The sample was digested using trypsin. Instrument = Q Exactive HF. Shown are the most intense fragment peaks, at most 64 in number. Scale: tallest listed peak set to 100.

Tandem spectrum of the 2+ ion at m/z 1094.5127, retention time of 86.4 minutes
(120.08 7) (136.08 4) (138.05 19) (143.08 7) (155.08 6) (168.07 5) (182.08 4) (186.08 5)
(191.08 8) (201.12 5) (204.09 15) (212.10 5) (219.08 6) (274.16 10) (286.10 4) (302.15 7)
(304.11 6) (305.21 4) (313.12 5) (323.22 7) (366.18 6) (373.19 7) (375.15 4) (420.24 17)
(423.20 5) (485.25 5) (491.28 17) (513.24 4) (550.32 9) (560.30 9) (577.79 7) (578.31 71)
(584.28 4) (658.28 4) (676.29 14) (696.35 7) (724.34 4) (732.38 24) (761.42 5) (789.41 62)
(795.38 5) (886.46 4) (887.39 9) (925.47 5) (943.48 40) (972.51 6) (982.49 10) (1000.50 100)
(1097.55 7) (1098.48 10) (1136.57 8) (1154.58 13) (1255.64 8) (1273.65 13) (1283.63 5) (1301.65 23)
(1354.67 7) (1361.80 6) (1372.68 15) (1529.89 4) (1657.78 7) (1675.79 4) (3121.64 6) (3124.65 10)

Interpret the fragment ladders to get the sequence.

The precursor has m/z 1094.5127 and charge 2+, which gives a neutral mass of 2187.011 Da.

Here is the y series, read from the C-terminus and starting from water plus a proton (19.018):
y1 182.08: +163.06 = Y
y2 313.12: +131.04 = M
y ion 887.39: +574.27 = unidentified residues
Difference between MH+ and the last y ion: 1300.63 = unidentified residues

Starting from a proton (1.007), the b series reads from the N-terminus:
b1 420.24: +419.23 = D with the terminal +304.21
b2 491.28: +71.04 = A
b3 578.31: +87.03 = S
b5 732.38: +154.07 = a gap (could be G + P, in either order)
b6 789.41: +57.03 = G
b7 886.46: +97.05 = P
b8 943.48: +57.02 = G
b9 1000.50: +57.02 = G
b10 1097.55: +97.05 = P
b11 1154.58: +57.03 = G
b12 1301.65: +147.07 = F
b13 1372.68: +71.03 = A
b ion 1675.79: +303.11 = unidentified residues

b 1675.79 plus y 313.12 differs from the neutral mass plus two protons by 200.12 = a gap (could be L/I + S, or T + V, in either order)

That gives [TMTpro]-DAS(154.07 Da)GPGGPGFA(303.11 Da)(200.12 Da)MY; these steps do not settle the rest.

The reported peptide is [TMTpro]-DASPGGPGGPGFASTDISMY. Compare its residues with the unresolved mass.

- PG: calculated 154.074, observed 154.07
- STD: calculated 303.107, observed 303.11
- IS: calculated 200.116, observed 200.12
Total: 2187.011 Da calculated, 2187.011 Da from the precursor.

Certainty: high, 99%
Labelled peaks: 120.08 immonium F | 136.08 immonium Y | 155.08 int(PG) | 182.08 y1 | 191.08 int(SM-CO) | 201.12 int(IS) | 212.10 int(PGG) | 219.08 int(SM) | 286.10 int(STD-H2O) | 302.15 int(PGF) | 304.11 int(STD) | 305.21 cleaved tag | 313.12 y2 | 366.18 int(PGGPG) | 373.19 int(PGFA) | 375.15 int(ASTD) | 420.24 b1 | 423.20 int(PGGPGG) | 491.28 b2 | 513.24 int(PGGPGF) | 550.32 a3 | 560.30 b3-H2O | 578.31 b3 | 732.38 b5 | 789.41 b6 | 886.46 b7 | 887.39 y8 | 925.47 b8-H2O | 943.48 b8 | 972.51 a9 | 982.49 b9-H2O | 1000.50 b9 | 1097.55 b10 | 1136.57 b11-H2O | 1154.58 b11 | 1273.65 a12 | 1283.63 b12-H2O | 1301.65 b12 | 1354.67 b13-H2O | 1372.68 b13 | 1657.78 b16-H2O | 1675.79 b16